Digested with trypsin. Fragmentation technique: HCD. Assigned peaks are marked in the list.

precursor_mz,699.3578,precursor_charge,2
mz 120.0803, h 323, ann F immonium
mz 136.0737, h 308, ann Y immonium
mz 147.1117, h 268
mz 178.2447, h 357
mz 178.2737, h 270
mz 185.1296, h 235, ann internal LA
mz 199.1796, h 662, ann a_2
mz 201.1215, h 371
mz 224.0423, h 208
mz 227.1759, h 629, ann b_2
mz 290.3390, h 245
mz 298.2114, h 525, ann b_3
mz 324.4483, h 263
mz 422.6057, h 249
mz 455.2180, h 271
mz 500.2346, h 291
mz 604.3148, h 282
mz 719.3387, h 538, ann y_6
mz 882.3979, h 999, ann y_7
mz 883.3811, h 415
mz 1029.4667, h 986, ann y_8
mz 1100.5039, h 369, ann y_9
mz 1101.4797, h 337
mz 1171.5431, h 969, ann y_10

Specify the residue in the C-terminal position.
Residue: arginine (R).

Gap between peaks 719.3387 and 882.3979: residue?
Observed 163.0592, residue mass 163.0633, matched to tyrosine (Y).

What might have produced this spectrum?
1. LLAAFYDDVQSR (99%)

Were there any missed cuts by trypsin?
Count: 0.

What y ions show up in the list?
y6, y7, y8, y9 and y10.

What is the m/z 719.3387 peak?
At m/z 719.3387: y_6, corresponding to the last 6 residues (DDVQSR), charge 1+.